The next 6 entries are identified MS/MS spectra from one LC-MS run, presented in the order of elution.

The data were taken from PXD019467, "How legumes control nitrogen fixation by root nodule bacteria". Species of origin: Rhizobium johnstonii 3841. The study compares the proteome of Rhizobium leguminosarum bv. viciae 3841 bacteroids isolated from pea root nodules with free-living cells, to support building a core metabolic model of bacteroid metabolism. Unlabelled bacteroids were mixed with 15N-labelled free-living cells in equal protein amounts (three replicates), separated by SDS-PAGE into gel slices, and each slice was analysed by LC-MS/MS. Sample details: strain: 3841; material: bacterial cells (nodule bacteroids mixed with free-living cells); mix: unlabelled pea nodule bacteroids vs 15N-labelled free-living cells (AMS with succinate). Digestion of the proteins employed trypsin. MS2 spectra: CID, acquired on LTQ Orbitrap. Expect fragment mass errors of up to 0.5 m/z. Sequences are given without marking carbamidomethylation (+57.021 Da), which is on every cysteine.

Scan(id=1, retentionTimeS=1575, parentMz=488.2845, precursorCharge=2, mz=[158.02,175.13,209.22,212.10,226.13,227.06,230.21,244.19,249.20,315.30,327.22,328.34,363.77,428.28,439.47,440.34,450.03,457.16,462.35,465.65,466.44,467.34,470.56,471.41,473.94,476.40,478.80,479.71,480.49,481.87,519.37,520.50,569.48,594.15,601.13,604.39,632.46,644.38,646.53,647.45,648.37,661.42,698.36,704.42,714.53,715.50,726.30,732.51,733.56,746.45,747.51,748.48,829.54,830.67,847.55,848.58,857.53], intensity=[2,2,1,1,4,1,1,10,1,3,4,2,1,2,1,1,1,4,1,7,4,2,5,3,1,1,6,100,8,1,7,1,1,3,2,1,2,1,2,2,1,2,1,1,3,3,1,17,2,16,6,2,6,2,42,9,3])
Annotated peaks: [(244.19, "y2"), (315.30, "y3"), (327.22, "b3-NH3"), (479.71, "precursor-H2O²⁺"), (519.37, "y5"), (520.50, "y5 M+1"), (632.46, "y6"), (661.42, "b6"), (714.53, "b7-H2O"), (715.50, "b7-NH3"), (732.51, "b7"), (733.56, "b7 M+1"), (746.45, "y7"), (747.51, "y7 M+1"), (847.55, "y8"), (848.58, "y8 M+1")]
Candidate sequences:
1. KTNIGFAPK: 0.99

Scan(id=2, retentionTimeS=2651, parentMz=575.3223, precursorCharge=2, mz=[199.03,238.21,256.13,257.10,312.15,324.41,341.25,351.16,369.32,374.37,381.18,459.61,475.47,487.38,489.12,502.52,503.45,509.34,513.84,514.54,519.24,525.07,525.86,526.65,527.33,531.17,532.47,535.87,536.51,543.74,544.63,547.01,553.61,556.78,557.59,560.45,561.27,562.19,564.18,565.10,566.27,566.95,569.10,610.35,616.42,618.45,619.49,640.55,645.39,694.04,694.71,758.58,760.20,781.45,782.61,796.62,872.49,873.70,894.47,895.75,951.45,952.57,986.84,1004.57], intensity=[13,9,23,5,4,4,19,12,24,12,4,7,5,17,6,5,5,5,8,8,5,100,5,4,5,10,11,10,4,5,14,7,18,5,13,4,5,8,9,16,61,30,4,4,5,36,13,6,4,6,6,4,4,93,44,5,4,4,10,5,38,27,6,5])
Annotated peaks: [(199.03, "b2"), (238.21, "b3-H2O"), (256.13, "b3"), (341.25, "a4"), (351.16, "b4-H2O"), (369.32, "b4"), (374.37, "y3"), (487.38, "y4"), (525.07, "y9²⁺"), (532.47, "b5"), (566.27, "precursor-H2O²⁺"), (618.45, "y5"), (619.49, "y5 M+1"), (645.39, "b6-H2O"), (758.58, "b7-H2O"), (781.45, "y6"), (782.61, "y6 M+1"), (872.49, "b8-H2O"), (894.47, "y7"), (951.45, "y8"), (952.57, "y8 M+1")]
Candidate sequences:
1. TPGLYMINLK: 0.99

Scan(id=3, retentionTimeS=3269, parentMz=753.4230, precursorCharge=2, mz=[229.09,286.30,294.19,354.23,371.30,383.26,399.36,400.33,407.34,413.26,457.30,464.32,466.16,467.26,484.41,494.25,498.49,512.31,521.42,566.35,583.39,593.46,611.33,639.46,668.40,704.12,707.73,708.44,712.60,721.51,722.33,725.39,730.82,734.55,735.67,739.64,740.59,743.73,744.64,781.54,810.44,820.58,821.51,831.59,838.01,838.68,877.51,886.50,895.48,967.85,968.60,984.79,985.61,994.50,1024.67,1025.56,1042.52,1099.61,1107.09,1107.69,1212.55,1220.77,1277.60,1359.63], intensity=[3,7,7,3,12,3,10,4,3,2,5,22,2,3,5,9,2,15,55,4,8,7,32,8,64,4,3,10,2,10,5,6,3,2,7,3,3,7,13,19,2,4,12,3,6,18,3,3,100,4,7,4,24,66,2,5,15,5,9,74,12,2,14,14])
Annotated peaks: [(229.09, "b2"), (286.30, "b3"), (294.19, "y2"), (371.30, "a4"), (399.36, "b4"), (407.34, "y3"), (464.32, "y4"), (484.41, "a5"), (494.25, "b5-H2O"), (512.31, "b5"), (521.42, "y5"), (583.39, "a6"), (593.46, "b6-H2O"), (611.33, "b6"), (639.46, "y12²⁺"), (668.40, "y6"), (704.12, "y13²⁺"), (708.44, "b7-NH3"), (725.39, "b7"), (744.64, "precursor-H2O²⁺"), (781.54, "y7"), (810.44, "a8"), (820.58, "b8-H2O"), (821.51, "b8-NH3"), (838.68, "b8"), (877.51, "y8-H2O"), (895.48, "y8"), (968.60, "b9-NH3"), (985.61, "b9"), (994.50, "y9"), (1024.67, "b10-H2O"), (1025.56, "b10-NH3"), (1042.52, "b10"), (1099.61, "b11"), (1107.69, "y10"), (1212.55, "b12"), (1220.77, "y11"), (1277.60, "y12"), (1359.63, "b13")]
Candidate sequences:
1. VEGILVNIFGGIM(+15.99)K: 0.99

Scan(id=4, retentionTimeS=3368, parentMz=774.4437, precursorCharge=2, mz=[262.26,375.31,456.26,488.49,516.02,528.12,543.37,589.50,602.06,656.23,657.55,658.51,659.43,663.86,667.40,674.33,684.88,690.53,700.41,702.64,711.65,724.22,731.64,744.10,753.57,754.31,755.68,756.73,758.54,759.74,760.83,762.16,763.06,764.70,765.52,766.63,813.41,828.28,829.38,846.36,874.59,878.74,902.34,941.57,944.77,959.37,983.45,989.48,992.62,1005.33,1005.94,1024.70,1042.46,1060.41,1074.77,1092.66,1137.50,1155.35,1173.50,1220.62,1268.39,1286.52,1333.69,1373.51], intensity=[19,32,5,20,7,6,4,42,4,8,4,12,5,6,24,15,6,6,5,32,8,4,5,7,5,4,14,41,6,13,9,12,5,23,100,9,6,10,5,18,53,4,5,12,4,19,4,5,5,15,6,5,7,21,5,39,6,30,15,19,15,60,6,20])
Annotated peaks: [(262.26, "y2"), (375.31, "y3"), (456.26, "b4"), (488.49, "y4"), (543.37, "b5"), (589.50, "y5"), (656.23, "b6-H2O"), (658.51, "y12-H2O²⁺"), (667.40, "y12²⁺"), (674.33, "b6"), (702.64, "y6"), (765.52, "precursor-H2O²⁺"), (828.28, "b8-H2O"), (846.36, "b8"), (874.59, "y8"), (941.57, "b9-H2O"), (959.37, "b9"), (1005.33, "y9"), (1042.46, "b10-H2O"), (1060.41, "b10"), (1092.66, "y10"), (1173.50, "b11"), (1220.62, "y11"), (1286.52, "b12"), (1333.69, "y12"), (1373.51, "b13")]
Candidate sequences:
1. TLLQSMTALTLLSR: 0.99

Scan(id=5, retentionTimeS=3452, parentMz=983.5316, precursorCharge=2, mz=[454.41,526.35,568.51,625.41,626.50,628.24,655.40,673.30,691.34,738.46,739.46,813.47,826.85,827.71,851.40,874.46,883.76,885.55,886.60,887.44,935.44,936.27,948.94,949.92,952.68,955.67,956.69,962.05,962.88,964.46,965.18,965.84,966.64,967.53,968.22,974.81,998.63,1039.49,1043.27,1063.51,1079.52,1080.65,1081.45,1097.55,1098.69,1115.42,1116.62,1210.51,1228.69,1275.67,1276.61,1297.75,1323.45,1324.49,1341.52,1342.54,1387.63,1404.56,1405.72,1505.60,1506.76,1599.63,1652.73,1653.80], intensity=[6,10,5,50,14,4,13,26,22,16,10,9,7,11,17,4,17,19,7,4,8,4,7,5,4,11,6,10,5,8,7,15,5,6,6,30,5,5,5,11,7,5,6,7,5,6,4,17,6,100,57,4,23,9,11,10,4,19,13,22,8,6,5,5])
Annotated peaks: [(454.41, "y4"), (625.41, "y6"), (626.50, "y6 M+1"), (673.30, "b6-H2O"), (691.34, "b6"), (738.46, "y7"), (826.85, "y15²⁺"), (851.40, "y8"), (883.76, "y16²⁺"), (964.46, "y9"), (974.81, "precursor-H2O²⁺"), (1079.52, "y10"), (1080.65, "y10 M+1"), (1097.55, "b10-H2O"), (1098.69, "b10-H2O M+1"), (1115.42, "b10"), (1116.62, "b10 M+1"), (1210.51, "b11-H2O"), (1228.69, "b11"), (1275.67, "y12"), (1276.61, "y12 M+1"), (1341.52, "b12"), (1342.54, "b12 M+1"), (1387.63, "y13-NH3"), (1404.56, "y13"), (1405.72, "y13 M+1"), (1505.60, "y14"), (1506.76, "y14 M+1"), (1599.63, "b15"), (1652.73, "y15"), (1653.80, "y15 M+1")]
Candidate sequences:
1. SLLFTEPVDLLIGNSYGK: 0.99

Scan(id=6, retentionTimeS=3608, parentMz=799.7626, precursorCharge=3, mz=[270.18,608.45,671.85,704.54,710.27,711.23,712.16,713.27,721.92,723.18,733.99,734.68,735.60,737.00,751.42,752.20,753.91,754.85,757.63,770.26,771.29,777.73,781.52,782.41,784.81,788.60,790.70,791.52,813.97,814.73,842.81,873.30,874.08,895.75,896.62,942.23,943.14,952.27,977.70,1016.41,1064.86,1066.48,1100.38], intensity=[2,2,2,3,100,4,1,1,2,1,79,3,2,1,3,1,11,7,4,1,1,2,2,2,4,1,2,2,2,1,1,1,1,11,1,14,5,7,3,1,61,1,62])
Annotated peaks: [(608.45, "b6"), (710.27, "y20³⁺"), (733.99, "y21³⁺"), (757.63, "y15²⁺"), (813.97, "y16²⁺"), (895.75, "y17²⁺"), (952.27, "y18²⁺"), (1064.86, "y20²⁺"), (1100.38, "y21²⁺")]
Candidate sequences:
1. VVAPQLYIACGISGAIQHLAGMK: 0.90